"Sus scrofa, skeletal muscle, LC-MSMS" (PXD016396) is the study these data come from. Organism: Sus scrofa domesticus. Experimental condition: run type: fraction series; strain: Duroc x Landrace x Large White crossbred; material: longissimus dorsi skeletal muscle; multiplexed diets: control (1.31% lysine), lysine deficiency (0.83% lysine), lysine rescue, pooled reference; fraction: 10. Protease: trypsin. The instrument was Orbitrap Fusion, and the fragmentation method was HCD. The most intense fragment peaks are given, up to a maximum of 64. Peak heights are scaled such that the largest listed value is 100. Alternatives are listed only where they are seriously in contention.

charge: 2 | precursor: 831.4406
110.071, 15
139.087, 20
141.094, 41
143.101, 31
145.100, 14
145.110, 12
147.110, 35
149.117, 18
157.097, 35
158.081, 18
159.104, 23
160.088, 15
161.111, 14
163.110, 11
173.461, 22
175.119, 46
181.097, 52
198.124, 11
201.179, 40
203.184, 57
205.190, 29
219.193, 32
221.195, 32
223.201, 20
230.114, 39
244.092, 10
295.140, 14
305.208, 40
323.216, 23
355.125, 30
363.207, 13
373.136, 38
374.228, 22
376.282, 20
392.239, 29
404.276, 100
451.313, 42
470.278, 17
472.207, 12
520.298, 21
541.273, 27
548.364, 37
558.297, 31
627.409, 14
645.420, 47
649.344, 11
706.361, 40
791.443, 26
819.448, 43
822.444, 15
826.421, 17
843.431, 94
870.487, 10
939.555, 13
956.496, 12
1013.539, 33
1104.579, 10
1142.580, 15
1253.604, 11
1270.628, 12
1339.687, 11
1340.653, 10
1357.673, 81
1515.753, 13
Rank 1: [+304.2054]-SQEGLPSTPASQR (0.99)
Modified residues: an iTRAQ 8-plex tag on the N-terminus
Monoisotopic mass: 1660.8687 Da
Precursor error: -1.2 ppm
Explained intensity: 26%
Measured neutral mass: 1660.867 Da
Order not fixed by the main ion series: P6-T8, P9-Q12
Identified fragments: 175.119 -> y1, 558.297 -> y5, 843.431 -> y8, 1013.539 -> y10, 1142.580 -> y11, 1270.628 -> y12, 392.239 -> b1, 520.298 -> b2, 649.344 -> b3, 706.361 -> b4, 819.448 -> b5, 1104.579 -> b8, 541.273 -> y5-NH3, 826.421 -> y8-NH3, 1253.604 -> y12-NH3, 822.444 -> precursor-H2O^2+